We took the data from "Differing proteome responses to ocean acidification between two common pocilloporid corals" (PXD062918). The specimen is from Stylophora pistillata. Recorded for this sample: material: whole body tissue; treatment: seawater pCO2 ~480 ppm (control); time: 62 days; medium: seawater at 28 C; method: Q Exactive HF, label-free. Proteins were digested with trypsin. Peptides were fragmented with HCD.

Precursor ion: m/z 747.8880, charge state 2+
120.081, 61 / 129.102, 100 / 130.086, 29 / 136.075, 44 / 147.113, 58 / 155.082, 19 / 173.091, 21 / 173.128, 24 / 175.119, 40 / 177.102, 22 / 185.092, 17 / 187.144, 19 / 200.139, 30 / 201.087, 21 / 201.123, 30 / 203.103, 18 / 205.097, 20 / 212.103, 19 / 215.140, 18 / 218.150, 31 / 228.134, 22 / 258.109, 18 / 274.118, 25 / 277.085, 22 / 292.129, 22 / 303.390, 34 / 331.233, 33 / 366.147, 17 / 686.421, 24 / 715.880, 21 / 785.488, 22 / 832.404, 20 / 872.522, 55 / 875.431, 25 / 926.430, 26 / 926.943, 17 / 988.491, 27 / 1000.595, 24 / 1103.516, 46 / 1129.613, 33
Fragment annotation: 147.113 -> y1; 218.150 -> y2; 331.233 -> y3; 686.421 -> y6; 785.488 -> y7; 872.522 -> y8; 1129.613 -> y10; 366.147 -> b3; 129.102 -> y1-H2O; 130.086 -> y1-NH3; 200.139 -> y2-H2O; 201.123 -> y2-NH3; 715.880 -> prec-CH4SO++; 120.081 -> F immonium
Proposed peptides:
* FAM(ox)EQSVQQVLAK: near certain, 99%
Modifications: oxidation on M3; Explained intensity: 46%; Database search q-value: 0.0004; Protein's organism: Stylophora pistillata
Likely also present: GFSVDGVENEDVVK, charge 2, m/z 747.37; its peaks: 205.097 -> b2; 292.129 -> b3; 832.404 -> y7; 988.491 -> y9; 1103.516 -> y10